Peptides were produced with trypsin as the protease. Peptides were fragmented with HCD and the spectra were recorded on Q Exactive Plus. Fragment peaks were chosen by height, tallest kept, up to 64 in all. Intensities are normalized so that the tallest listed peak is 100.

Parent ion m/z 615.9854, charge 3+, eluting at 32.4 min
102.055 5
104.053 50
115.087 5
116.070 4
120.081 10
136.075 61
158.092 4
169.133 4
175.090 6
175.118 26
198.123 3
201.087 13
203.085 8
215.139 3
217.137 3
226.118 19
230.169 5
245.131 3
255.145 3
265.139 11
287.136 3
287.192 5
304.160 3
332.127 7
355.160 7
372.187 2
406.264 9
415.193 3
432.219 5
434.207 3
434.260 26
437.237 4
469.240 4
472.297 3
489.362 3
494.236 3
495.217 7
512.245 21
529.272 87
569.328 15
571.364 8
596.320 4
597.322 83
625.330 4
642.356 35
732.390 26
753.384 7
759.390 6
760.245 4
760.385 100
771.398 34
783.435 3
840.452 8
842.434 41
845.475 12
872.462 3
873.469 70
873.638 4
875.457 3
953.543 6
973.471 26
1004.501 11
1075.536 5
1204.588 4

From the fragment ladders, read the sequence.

The precursor at m/z 615.9854 with charge 3+ has a neutral mass of 1844.934 Da.

y ladder, read from the C-terminal end, beginning with water plus a proton (19.018):
y1 175.118: +156.100 = R
y2 304.160: +129.042 = E
y3 432.219: +128.059 = Q
y4 529.272: +97.053 = P
y5 642.356: +113.084 = L/I
y6 771.398: +129.042 = E
y7 842.434: +71.036 = A
y8 973.471: +131.037 = M
From the final y ion to the full peptide (MH+): 872.47 = a gap that this step does not resolve

b ions in order from the N-terminus, measured from a proton (1.007):
b1 287.192: +286.185 = G with the terminal +229.16
b2 434.260: +147.068 = F
b3 597.322: +163.062 = Y
b4 760.385: +163.063 = Y
b5 873.469: +113.084 = L/I
b6 1004.501: +131.032 = M
b7 1075.536: +71.035 = A
b8 1204.588: +129.052 = E

(tmt)-GFYYLMAELPQER matches; calculated mass 1844.933 Da. Caveat: nothing in these steps tells L from I.

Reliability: very strong, 99%
Assigned peaks:
Imm-E	102.055
Imm-M	104.053
Imm-F	120.081
Imm-Y	136.075
y1-NH3	158.092
MA-CO internal	175.090
y1	175.118
PQ-CO internal	198.123
AE internal	201.087
MA internal	203.085
LM-CO internal	217.137
PQ internal	226.118
whole tag	230.169
LM internal	245.131
y4(2+)	265.139
y2-NH3	287.136
b1	287.192
y2	304.160
MAE internal	332.127
PQE internal	355.160
a2	406.264
y3-NH3	415.193
y3	432.219
b2	434.260
y4-NH3	512.245
y4	529.272
a3	569.328
b3	597.322
y5-NH3	625.330
y5	642.356
a4	732.390
y6-H2O	753.384
b4	760.385
y6	771.398
y7	842.434
a5	845.475
b5	873.469
y8	973.471
b6	1004.501
b7	1075.536
b8	1204.588